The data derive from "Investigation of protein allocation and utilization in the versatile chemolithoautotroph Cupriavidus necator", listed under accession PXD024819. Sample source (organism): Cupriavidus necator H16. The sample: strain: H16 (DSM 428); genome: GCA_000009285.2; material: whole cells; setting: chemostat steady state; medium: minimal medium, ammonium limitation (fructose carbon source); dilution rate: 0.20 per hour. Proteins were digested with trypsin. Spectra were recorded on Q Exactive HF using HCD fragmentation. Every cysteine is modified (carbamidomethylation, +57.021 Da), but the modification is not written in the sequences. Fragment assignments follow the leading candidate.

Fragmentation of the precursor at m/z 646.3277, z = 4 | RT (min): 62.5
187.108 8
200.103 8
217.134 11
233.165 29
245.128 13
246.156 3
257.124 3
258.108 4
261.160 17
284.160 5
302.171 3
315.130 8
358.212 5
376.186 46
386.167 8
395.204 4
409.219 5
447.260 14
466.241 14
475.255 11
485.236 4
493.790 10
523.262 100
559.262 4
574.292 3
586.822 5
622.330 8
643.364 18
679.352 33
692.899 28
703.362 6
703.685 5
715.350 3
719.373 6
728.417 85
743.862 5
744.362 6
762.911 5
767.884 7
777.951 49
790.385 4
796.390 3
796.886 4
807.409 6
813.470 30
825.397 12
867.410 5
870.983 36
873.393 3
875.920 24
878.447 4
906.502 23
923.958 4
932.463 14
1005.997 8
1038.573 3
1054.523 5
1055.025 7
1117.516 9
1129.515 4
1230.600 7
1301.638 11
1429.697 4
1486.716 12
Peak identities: y2 at 246.156 | y3 at 409.219 | y4 at 466.241 | y5 at 523.262 | y6 at 622.330 | y7 at 679.352 | y8 at 807.409 | y9 at 878.447 | y13²⁺ at 703.362 | y14²⁺ at 767.884 | y15²⁺ at 825.397 | y16²⁺ at 875.920 | y17²⁺ at 932.463 | y18²⁺ at 1005.997 | y19²⁺ at 1054.523 | b2 at 261.160 | b3 at 376.186 | b4 at 475.255 | b6 at 719.373 | b13²⁺ at 796.390 | y8-NH3 at 790.385 | y16-NH3²⁺ at 867.410 | y17-NH3²⁺ at 923.958 | a2 at 233.165 | a4 at 447.260 | int. AQ at 200.103 | int. PF-CO at 217.134 | int. PF at 245.128 | int. AQG at 257.124 | int. PFL at 358.212 | b13²⁺ isotope at 796.886 | y19²⁺ isotope at 1055.025
Candidates:
1. FLDVPFLTDEEREIAQGVGGYAR: 0.70
2. FLDVPFITDEEREIAQGVGGYAR: 0.30
The sequence fits with Ile and with Leu.
Observed mass: 2581.282 Da